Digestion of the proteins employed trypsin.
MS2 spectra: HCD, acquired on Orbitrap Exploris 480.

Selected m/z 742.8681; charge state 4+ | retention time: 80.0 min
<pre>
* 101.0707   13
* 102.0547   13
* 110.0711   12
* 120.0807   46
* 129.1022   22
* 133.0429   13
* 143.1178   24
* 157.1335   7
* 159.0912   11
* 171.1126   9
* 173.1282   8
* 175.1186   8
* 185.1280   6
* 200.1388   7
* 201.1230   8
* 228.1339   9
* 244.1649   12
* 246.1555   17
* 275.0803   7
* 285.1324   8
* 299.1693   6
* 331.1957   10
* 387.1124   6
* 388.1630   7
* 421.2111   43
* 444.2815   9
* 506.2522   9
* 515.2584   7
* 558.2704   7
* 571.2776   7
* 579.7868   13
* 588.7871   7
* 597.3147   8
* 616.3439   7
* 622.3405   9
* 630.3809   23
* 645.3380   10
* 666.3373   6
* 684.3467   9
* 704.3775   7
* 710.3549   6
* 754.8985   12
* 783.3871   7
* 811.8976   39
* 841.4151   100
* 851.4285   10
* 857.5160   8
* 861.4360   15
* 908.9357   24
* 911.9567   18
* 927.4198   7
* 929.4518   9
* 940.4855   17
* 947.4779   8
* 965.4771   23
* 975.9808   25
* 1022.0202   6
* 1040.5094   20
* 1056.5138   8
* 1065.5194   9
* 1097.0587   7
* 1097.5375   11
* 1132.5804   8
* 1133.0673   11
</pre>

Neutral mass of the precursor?
2967.443 Da; that is (m/z − 1.00728) times 4.

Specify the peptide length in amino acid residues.
The peptide is 27 residues long.

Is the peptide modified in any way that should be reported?
Yes, list carbamidomethylation on C3.

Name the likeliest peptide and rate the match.
AVC[Carbamidomethyl]NLFALEGATVGFTYVKGHEDKDAR [0.99]

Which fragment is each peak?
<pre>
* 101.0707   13 unassigned
* 102.0547   13 Imm-E
* 110.0711   12 Imm-H
* 120.0807   46 Imm-F
* 129.1022   22 unassigned
* 133.0429   13 Imm-C(cam)
* 143.1178   24 a2
* 157.1335   7 unassigned
* 159.0912   11 unassigned
* 171.1126   9 b2
* 173.1282   8 unassigned
* 175.1186   8 y1
* 185.1280   6 unassigned
* 200.1388   7 unassigned
* 201.1230   8 unassigned
* 228.1339   9 unassigned
* 244.1649   12 unassigned
* 246.1555   17 y2
* 275.0803   7 unassigned
* 285.1324   8 unassigned
* 299.1693   6 unassigned
* 331.1957   10 unassigned
* 387.1124   6 unassigned
* 388.1630   7 int(C[Carbamidomethyl]NL)
* 421.2111   43 unassigned
* 444.2815   9 unassigned
* 506.2522   9 unassigned
* 515.2584   7 unassigned
* 558.2704   7 b5
* 571.2776   7 unassigned
* 579.7868   13 unassigned
* 588.7871   7 unassigned
* 597.3147   8 unassigned
* 616.3439   7 unassigned
* 622.3405   9 unassigned
* 630.3809   23 unassigned
* 645.3380   10 unassigned
* 666.3373   6 unassigned
* 684.3467   9 unassigned
* 704.3775   7 unassigned
* 710.3549   6 unassigned
* 754.8985   12 unassigned
* 783.3871   7 y13 2+
* 811.8976   39 y14 2+
* 841.4151   100 unassigned
* 851.4285   10 unassigned
* 857.5160   8 unassigned
* 861.4360   15 y15 2+
* 908.9357   24 unassigned
* 911.9567   18 y16 2+
* 927.4198   7 y8
* 929.4518   9 unassigned
* 940.4855   17 unassigned
* 947.4779   8 y17 2+
* 965.4771   23 unassigned
* 975.9808   25 y18 2+
* 1022.0202   6 unassigned
* 1040.5094   20 y19 2+
* 1056.5138   8 unassigned
* 1065.5194   9 unassigned
* 1097.0587   7 y20 2+
* 1097.5375   11 unassigned
* 1132.5804   8 y21 2+
* 1133.0673   11 unassigned
</pre>

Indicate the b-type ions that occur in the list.
b2 and b5.

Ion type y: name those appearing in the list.
y1, y2, y8, y13, y14, y15, y16, y17, y18, y19, y20 and y21.

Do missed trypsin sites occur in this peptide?
2 (after K19 and K24).